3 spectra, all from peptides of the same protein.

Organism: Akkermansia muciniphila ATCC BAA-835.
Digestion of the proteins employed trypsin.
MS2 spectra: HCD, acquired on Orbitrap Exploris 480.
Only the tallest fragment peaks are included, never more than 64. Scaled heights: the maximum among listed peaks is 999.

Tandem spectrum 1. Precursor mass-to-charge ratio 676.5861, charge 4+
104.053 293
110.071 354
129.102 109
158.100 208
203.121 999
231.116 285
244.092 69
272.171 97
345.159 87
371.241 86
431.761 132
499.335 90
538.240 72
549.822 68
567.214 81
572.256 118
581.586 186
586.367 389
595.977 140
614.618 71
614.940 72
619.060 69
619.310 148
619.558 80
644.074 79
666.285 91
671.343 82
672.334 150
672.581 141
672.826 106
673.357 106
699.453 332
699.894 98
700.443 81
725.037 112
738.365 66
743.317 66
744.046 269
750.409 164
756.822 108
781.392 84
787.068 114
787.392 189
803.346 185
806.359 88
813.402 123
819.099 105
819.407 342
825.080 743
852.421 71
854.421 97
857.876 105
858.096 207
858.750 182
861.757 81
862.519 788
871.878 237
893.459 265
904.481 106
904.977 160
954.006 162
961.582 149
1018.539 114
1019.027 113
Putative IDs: {"MVNEGHEVGNHTWNHVYLSKVPR": 0.99}
Ions assigned:
104.053 293 M immonium
110.071 354 H immonium
129.102 109 ?
158.100 208 ?
203.121 999 a2
231.116 285 b2
244.092 69 internal NE
272.171 97 y2
345.159 87 b3
371.241 86 y3
431.761 132 y7 2+
499.335 90 y4
538.240 72 ?
549.822 68 y9 2+
567.214 81 ?
572.256 118 ?
581.586 186 b15 3+
586.367 389 y5
595.977 140 ?
614.618 71 b16 3+
614.940 72 ?
619.060 69 y21 4+
619.310 148 y21 4+ iso1
619.558 80 y21 4+ iso2
644.074 79 ?
666.285 91 ?
671.343 82 ?
672.334 150 prec-NH3 4+
672.581 141 prec-NH3 4+ iso1
672.826 106 prec-NH3 4+ iso2
673.357 106 ?
699.453 332 y6
699.894 98 y11 2+
700.443 81 ?
725.037 112 y18 3+
738.365 66 ?
743.317 66 ?
744.046 269 y19 3+
750.409 164 y12 2+
756.822 108 ?
781.392 84 ?
787.068 114 y20 3+
787.392 189 ?
803.346 185 b14 2+
806.359 88 ?
813.402 123 ?
819.099 105 ?
819.407 342 ?
825.080 743 y21 3+
852.421 71 ?
854.421 97 ?
857.876 105 ?
858.096 207 y22 3+
858.750 182 ?
861.757 81 ?
862.519 788 y7
871.878 237 b15 2+
893.459 265 ?
904.481 106 y15 2+
904.977 160 y15 2+ iso1
954.006 162 y16 2+
961.582 149 y8
1018.539 114 y17 2+
1019.027 113 ?

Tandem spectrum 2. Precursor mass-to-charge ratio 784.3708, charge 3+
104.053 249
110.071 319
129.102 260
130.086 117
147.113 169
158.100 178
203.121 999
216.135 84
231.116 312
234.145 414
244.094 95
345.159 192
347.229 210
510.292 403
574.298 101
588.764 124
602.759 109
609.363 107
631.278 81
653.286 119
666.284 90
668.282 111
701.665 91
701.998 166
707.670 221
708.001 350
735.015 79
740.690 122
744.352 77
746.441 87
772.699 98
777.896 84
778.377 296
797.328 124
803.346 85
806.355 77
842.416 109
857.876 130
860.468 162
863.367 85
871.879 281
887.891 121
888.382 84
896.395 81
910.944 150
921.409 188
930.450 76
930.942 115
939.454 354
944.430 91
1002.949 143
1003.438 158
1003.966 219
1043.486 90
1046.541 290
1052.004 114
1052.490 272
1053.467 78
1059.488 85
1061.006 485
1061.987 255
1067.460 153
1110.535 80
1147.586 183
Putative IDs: {"MVNEGHEVGNHTWNHVYLSK": 0.99}
Ions assigned:
104.053 249 M immonium
110.071 319 H immonium
129.102 260 y1-H2O
130.086 117 y1-NH3
147.113 169 y1
158.100 178 ?
203.121 999 a2
216.135 84 y2-H2O
231.116 312 b2
234.145 414 y2
244.094 95 internal NE
345.159 192 b3
347.229 210 y3
510.292 403 y4
574.298 101 y9 2+
588.764 124 ?
602.759 109 b11 2+
609.363 107 y5
631.278 81 ?
653.286 119 b12 2+
666.284 90 ?
668.282 111 b6
701.665 91 ?
701.998 166 ?
707.670 221 y18 3+
708.001 350 y18 3+ iso1
735.015 79 ?
740.690 122 y19 3+
744.352 77 ?
746.441 87 ?
772.699 98 ?
777.896 84 y13 2+
778.377 296 prec-H2O 3+
797.328 124 b7
803.346 85 b14 2+
806.355 77 ?
842.416 109 y14 2+
857.876 130 ?
860.468 162 y7
863.367 85 b15-NH3 2+
871.879 281 b15 2+
887.891 121 ?
888.382 84 ?
896.395 81 b8
910.944 150 y15 2+
921.409 188 b16 2+
930.450 76 y16-H2O 2+
930.942 115 y16-NH3 2+
939.454 354 y16 2+
944.430 91 ?
1002.949 143 b17 2+
1003.438 158 ?
1003.966 219 y17 2+
1043.486 90 ?
1046.541 290 y8
1052.004 114 y18-H2O 2+
1052.490 272 y18-NH3 2+
1053.467 78 ?
1059.488 85 b18 2+
1061.006 485 y18 2+
1061.987 255 ?
1067.460 153 b10
1110.535 80 y19 2+
1147.586 183 y9

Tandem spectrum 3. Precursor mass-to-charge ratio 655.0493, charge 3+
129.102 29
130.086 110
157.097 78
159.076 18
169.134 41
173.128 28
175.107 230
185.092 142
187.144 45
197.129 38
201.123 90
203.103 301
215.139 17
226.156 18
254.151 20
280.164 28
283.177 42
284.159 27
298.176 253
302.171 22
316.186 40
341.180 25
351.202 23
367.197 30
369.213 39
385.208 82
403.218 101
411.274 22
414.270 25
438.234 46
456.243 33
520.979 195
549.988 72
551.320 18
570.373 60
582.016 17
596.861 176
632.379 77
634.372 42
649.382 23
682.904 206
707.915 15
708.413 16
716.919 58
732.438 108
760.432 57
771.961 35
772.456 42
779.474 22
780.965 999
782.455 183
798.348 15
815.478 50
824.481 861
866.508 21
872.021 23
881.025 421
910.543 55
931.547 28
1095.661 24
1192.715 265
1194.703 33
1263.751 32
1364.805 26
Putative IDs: {"TTISPVTAPGKKPDRPAVK": 0.99}
Ions assigned:
129.102 29 y1-H2O
130.086 110 y1-NH3
157.097 78 ?
159.076 18 ?
169.134 41 internal PV-CO
173.128 28 internal IS-CO
175.107 230 a2
185.092 142 b2-H2O
187.144 45 internal TI-CO
197.129 38 internal PV
201.123 90 internal IS
203.103 301 b2
215.139 17 internal TI
226.156 18 internal KP
254.151 20 ?
280.164 28 ?
283.177 42 internal PGK
284.159 27 internal SPV
298.176 253 b3-H2O
302.171 22 internal TIS
316.186 40 b3
341.180 25 internal KPD
351.202 23 ?
367.197 30 ?
369.213 39 internal PVTA
385.208 82 b4-H2O
403.218 101 b4
411.274 22 internal PGKK
414.270 25 y4
438.234 46 ?
456.243 33 ?
520.979 195 ?
549.988 72 y16 3+
551.320 18 ?
570.373 60 y5
582.016 17 ?
596.861 176 y11 2+
632.379 77 y12 2+
634.372 42 ?
649.382 23 ?
682.904 206 y13 2+
707.915 15 ?
708.413 16 ?
716.919 58 ?
732.438 108 y14 2+
760.432 57 ?
771.961 35 y15-H2O 2+
772.456 42 y15-NH3 2+
779.474 22 ?
780.965 999 y15 2+
782.455 183 y7
798.348 15 ?
815.478 50 y16-H2O 2+
824.481 861 y16 2+
866.508 21 ?
872.021 23 y17-H2O 2+
881.025 421 y17 2+
910.543 55 y8
931.547 28 y18 2+
1095.661 24 y10
1192.715 265 y11
1194.703 33 ?
1263.751 32 y12
1364.805 26 y13

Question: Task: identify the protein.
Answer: Polysaccharide deacetylase (Amuc_1500, B2UL49).

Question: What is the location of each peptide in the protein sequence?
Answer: TTISPVTAPGKKPDRPAVK (34-52), MVNEGHEVGNHTWNHVYLSK (137-156), MVNEGHEVGNHTWNHVYLSKVPR (137-159).

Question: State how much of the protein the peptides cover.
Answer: The protein has 320 residues and they cover 42 of them (13%).